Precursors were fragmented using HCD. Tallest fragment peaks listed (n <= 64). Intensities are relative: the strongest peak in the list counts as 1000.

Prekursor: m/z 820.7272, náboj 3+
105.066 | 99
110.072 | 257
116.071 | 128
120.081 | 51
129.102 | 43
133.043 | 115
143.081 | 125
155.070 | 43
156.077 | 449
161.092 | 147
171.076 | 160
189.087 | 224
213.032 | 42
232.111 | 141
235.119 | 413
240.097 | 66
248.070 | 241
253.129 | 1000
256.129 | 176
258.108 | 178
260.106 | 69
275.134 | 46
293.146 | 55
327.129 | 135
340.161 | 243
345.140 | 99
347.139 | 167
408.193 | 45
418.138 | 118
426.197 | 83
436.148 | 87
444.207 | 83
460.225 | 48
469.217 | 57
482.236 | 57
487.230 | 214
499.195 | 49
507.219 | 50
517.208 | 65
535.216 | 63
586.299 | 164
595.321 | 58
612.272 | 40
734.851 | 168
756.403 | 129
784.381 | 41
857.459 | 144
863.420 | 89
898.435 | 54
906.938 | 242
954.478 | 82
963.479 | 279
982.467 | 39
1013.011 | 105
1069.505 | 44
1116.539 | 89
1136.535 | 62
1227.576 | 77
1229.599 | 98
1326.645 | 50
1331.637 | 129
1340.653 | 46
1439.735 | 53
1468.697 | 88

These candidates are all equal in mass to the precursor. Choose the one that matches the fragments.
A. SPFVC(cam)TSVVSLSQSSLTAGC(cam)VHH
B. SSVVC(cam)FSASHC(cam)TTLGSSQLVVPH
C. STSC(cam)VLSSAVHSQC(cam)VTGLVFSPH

Choose C, STSC(cam)VLSSAVHSQC(cam)VTGLVFSPH. Compare the matched b and y ions: 1 for A, 2 for B and 19 for C.

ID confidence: 99%
Fragment assignments: 110.072 immonium H | 120.081 immonium F | 133.043 immonium C(cam) | 156.077 y1+ | 161.092 a2+ | 171.076 b2-H2O+ | 189.087 b2+ | 232.111 int. C(cam)V-CO | 235.119 y2-H2O+ | 248.070 int. SC(cam) | 253.129 y2+ | 258.108 b3-H2O+ | 260.106 int. C(cam)V | 340.161 y3+ | 347.139 int. SC(cam)V | 418.138 b4-H2O+ | 436.148 b4+ | 460.225 int. SC(cam)VL | 469.217 y4-H2O+ | 487.230 y4+ | 507.219 a5+ | 517.208 b5-H2O+ | 535.216 b5+ | 586.299 y5+ | 734.851 y13++ | 756.403 y7+ | 784.381 y14++ | 863.420 y16++ | 906.938 y17++ | 954.478 y18-H2O++ | 963.479 y18++ | 1013.011 y19++ | 1116.539 y10+ | 1136.535 y21++ | 1227.576 y11-NH3+ | 1331.637 y12+ | 1468.697 y13+